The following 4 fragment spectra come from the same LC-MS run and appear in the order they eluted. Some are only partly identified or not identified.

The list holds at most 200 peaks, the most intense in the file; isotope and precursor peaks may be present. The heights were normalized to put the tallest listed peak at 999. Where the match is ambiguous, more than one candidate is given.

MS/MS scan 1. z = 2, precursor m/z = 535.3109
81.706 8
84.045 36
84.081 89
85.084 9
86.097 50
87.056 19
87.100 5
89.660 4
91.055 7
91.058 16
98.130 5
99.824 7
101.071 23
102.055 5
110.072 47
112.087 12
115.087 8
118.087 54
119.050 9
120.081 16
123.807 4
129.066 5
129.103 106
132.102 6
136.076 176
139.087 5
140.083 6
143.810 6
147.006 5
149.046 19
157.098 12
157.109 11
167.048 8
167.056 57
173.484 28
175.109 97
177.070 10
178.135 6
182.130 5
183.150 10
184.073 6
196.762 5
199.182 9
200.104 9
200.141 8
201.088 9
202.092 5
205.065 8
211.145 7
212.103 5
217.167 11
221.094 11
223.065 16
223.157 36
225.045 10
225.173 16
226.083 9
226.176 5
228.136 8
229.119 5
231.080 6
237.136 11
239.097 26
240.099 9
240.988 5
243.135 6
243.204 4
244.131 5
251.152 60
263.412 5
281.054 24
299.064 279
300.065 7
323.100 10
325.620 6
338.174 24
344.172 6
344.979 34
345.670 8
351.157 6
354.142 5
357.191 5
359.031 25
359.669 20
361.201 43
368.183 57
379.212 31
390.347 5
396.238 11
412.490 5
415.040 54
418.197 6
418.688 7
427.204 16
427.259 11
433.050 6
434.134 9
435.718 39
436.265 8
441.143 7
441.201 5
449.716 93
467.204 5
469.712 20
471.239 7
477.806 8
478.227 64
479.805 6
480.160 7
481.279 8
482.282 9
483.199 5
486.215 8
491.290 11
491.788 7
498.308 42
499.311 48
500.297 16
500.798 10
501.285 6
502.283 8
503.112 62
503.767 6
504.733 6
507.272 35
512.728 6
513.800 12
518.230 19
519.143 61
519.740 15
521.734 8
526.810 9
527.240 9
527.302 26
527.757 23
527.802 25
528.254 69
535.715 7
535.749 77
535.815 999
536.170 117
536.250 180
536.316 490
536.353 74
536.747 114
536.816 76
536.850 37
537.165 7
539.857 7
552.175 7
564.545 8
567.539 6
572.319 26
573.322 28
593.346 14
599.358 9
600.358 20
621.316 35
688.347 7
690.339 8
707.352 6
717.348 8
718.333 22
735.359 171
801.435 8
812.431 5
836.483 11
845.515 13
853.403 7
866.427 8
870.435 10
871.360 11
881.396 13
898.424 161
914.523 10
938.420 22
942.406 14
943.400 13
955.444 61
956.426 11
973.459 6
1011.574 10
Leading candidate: no reliable match

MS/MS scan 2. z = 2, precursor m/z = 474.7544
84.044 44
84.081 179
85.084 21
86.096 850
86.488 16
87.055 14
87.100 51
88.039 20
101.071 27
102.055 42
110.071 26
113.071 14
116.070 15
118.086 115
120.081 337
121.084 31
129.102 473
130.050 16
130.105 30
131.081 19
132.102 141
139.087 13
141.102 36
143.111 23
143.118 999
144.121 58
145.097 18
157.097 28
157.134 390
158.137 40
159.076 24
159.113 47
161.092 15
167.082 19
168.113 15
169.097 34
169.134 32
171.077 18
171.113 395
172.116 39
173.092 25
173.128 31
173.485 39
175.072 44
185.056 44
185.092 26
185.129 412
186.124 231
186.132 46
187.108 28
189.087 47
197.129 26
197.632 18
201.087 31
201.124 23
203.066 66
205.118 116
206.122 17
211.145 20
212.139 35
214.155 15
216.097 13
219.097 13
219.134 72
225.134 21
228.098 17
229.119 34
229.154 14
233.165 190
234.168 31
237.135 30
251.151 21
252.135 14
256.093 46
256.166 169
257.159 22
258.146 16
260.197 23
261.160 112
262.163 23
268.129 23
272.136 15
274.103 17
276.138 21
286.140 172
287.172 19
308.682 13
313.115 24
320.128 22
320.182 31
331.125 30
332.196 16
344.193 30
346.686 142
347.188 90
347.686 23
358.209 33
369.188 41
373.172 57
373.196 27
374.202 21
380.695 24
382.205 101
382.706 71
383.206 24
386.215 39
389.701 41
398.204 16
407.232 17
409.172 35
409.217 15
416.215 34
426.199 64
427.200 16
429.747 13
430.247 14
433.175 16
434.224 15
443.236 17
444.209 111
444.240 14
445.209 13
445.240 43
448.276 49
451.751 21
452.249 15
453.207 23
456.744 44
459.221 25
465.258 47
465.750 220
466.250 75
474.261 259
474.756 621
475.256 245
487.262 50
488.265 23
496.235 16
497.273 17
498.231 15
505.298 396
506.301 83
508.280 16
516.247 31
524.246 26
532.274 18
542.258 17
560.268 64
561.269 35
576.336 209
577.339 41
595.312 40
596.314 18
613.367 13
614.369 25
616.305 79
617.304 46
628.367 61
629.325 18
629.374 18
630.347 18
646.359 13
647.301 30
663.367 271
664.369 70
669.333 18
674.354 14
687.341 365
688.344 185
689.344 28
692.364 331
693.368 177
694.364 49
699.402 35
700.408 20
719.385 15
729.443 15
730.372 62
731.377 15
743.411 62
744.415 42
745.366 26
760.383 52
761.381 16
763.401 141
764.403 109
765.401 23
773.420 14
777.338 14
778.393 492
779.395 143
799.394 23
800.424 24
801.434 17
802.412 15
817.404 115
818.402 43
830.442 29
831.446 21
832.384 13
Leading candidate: GLDSAGKTSL
Estimated confidence: 0.95
Chemical formula: C39H69N11O16 | Backbone bonds with an ion: 8 of 9
Fragment matches: 84.081 -> K-NH3 immonium, 85.084 -> K-NH3 immonium isotope, 86.096 -> L/I immonium, 87.100 -> L/I immonium isotope, 88.039 -> D immonium, 131.081 -> int(SA-CO), 132.102 -> y1, 143.118 -> a2, 144.121 -> a2 isotope, 159.076 -> int(SA), 161.092 -> int(TS-CO), 171.077 -> int(TS-H2O), 171.113 -> b2, 172.116 -> b2 isotope, 175.072 -> int(DS-CO), 185.056 -> int(DS-H2O), 186.124 -> int(GK), 189.087 -> int(TS), 201.124 -> y2-H2O, 203.066 -> int(DS), 216.097 -> int(SAG), 219.134 -> y2, 229.119 -> int(LD), 256.093 -> int(DSA-H2O), 257.159 -> int(AGK), 258.146 -> a3, 268.129 -> b3-H2O, 274.103 -> int(DSA), 286.140 -> b3, 287.172 -> int(GKT), 320.182 -> y3, 331.125 -> int(DSAG), 344.193 -> int(SAGK), 358.209 -> int(AGKT), 373.172 -> b4, 374.202 -> int(GKTS), 380.695 -> y8-H2O^2+, 389.701 -> y8^2+, 416.215 -> a5, 426.199 -> b5-H2O, 427.200 -> b5-H2O isotope, 444.209 -> b5, 445.209 -> b5 isotope, 448.276 -> y4, 465.750 -> prec-H2O^2+, 466.250 -> prec-H2O^2+ isotope, 474.756 -> prec^2+, 475.256 -> prec^2+ isotope, 505.298 -> y5, 506.301 -> y5 isotope, 576.336 -> y6, 577.339 -> y6 isotope, 629.325 -> b7, 663.367 -> y7, 664.369 -> y7 isotope, 730.372 -> b8, 731.377 -> b8 isotope, 760.383 -> y8-H2O, 761.381 -> y8-H2O isotope, 778.393 -> y8, 779.395 -> y8 isotope, 799.394 -> b9-H2O, 817.404 -> b9, 818.402 -> b9 isotope

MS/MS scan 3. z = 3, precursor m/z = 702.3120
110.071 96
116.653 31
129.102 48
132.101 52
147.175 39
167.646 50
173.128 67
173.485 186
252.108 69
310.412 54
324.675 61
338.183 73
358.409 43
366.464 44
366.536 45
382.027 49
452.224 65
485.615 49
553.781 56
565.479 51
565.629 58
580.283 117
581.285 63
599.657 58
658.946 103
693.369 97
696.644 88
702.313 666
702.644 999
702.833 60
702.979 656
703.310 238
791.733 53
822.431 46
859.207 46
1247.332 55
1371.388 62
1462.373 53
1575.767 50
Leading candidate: none found

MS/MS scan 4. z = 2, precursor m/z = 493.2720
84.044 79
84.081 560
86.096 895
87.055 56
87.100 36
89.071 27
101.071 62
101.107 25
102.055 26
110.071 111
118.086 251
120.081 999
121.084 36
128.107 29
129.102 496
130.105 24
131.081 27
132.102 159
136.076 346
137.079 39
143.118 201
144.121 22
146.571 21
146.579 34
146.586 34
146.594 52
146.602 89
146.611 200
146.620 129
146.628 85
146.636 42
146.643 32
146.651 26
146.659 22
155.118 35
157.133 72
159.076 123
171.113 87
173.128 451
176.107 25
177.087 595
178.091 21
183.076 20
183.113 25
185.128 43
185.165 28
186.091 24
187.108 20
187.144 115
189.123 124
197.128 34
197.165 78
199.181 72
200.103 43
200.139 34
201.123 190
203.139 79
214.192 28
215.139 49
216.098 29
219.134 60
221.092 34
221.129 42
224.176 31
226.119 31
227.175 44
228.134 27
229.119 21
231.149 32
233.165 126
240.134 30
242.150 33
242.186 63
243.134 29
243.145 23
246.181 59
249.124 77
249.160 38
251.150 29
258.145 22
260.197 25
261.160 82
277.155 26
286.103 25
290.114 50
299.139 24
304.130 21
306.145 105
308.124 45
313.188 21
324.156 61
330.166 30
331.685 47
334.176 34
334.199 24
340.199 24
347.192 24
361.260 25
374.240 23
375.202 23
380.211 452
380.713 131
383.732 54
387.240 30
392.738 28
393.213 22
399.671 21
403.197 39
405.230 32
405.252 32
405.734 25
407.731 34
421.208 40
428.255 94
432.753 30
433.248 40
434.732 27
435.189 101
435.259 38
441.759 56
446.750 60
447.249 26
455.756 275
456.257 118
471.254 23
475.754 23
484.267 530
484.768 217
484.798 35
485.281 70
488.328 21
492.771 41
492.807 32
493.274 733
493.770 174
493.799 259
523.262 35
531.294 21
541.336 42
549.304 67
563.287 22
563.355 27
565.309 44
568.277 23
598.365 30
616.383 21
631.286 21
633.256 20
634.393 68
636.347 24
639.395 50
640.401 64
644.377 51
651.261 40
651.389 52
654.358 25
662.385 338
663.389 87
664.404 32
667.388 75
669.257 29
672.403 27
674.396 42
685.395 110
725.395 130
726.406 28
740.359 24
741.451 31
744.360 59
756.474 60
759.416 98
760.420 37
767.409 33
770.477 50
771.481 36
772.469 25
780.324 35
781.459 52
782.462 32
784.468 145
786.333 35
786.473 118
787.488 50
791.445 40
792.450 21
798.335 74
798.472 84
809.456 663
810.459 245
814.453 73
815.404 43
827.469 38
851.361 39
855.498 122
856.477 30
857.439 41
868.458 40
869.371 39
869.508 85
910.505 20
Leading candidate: KLYGSIFTG
Estimated confidence: 0.95
Chemical formula: C47H72N10O13 | Backbone bonds with an ion: 7 of 8
Fragment matches: 84.081 -> K-NH3 immonium, 86.096 -> L/I immonium, 87.100 -> L/I immonium isotope, 101.107 -> a1, 120.081 -> F immonium, 121.084 -> F immonium isotope, 136.076 -> Y immonium, 137.079 -> Y immonium isotope, 159.076 -> y2-H2O, 177.087 -> y2, 178.091 -> y2 isotope, 214.192 -> a2, 221.092 -> int(YG), 221.129 -> int(FT-CO), 224.176 -> b2-H2O, 233.165 -> int(IF-CO), 240.134 -> int(GSI-H2O), 242.186 -> b2, 249.124 -> int(FT), 249.160 -> int(LY-CO), 258.145 -> int(GSI), 261.160 -> int(IF), 277.155 -> int(LY), 290.114 -> int(YGS-H2O), 306.145 -> y3-H2O, 308.124 -> int(YGS), 324.156 -> y3, 334.176 -> int(LYG), 387.240 -> b3-H2O, 405.230 -> b7^2+, 405.252 -> b3, 405.734 -> b7^2+ isotope, 421.208 -> int(LYGS), 446.750 -> b8-H2O^2+, 447.249 -> b8-H2O^2+ isotope, 455.756 -> b8^2+, 456.257 -> b8^2+ isotope, 484.267 -> prec-H2O^2+, 484.768 -> prec-H2O^2+ isotope, 493.274 -> prec^2+, 531.294 -> b5-H2O, 549.304 -> b5, 563.287 -> y6-H2O, 634.393 -> a6, 644.377 -> b6-H2O, 662.385 -> b6, 663.389 -> b6 isotope, 744.360 -> y7, 781.459 -> a7, 782.462 -> a7 isotope, 791.445 -> b7-H2O, 792.450 -> b7-H2O isotope, 809.456 -> b7, 810.459 -> b7 isotope, 857.439 -> y8, 910.505 -> b8
Probable second peptide in the scan: SLENKILAV (2+), giving 118.086 -> y1, 189.123 -> y2, 201.123 -> b2, 330.166 -> b3, 786.473 -> y7, 798.472 -> b7, 869.508 -> b8

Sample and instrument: The biological source of the sample is Homo sapiens. Conditions of this sample: run type: fraction series; strain: SK-N-MC expressing HLA-A*02:01; material: cells; health: Ewing sarcoma; treatment: interferon gamma; dose: 100 IU/mL; time: 24 h; extract: HLA class I peptides (bb7.2 immunoprecipitation); fraction: 2. The spectra come from peptides that were not subjected to protease digestion. Spectra were acquired by HCD fragmentation; the instrument was Orbitrap Fusion.